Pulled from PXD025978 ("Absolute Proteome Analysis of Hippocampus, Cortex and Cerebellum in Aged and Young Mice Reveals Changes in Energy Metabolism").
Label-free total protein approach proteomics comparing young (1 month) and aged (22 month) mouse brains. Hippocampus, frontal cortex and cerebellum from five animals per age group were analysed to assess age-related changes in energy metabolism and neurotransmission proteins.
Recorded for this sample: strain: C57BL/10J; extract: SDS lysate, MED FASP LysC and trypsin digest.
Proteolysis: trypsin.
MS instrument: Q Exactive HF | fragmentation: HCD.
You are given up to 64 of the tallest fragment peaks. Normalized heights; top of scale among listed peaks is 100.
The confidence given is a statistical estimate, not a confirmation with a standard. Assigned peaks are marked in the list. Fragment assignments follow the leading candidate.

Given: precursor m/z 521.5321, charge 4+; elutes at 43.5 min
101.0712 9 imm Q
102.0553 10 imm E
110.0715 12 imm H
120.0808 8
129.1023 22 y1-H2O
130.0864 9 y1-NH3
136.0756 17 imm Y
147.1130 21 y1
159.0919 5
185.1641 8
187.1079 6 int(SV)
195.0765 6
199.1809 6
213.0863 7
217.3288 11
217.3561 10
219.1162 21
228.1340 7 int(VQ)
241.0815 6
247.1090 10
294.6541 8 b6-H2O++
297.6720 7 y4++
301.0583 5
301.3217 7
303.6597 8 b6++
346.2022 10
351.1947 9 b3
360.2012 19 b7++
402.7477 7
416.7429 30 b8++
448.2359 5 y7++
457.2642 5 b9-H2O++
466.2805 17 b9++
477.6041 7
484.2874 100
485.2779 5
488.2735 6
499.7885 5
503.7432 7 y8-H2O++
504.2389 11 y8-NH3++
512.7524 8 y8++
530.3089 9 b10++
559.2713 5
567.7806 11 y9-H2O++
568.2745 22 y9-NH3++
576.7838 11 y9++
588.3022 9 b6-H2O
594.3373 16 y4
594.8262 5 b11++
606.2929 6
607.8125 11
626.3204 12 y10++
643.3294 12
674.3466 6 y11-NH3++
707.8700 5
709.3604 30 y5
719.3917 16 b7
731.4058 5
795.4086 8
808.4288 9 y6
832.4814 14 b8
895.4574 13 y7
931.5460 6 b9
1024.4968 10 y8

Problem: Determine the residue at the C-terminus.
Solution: K, that is, lysine.

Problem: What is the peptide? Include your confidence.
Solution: GHRGPTLLVQESVDYQRK
Est. probability: 99%

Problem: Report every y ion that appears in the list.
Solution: y1, y4, y5, y6, y7, y8, y9 and y10.

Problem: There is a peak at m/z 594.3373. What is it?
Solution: At m/z 594.3373 the ion is y4, which denotes the last 4 residues (YQRK), charge 1+.

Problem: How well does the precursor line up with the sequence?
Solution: That is an error of +1.1 ppm, since the calculated m/z is 521.5315.

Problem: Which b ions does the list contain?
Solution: b3, b6, b7, b8, b9, b10 and b11.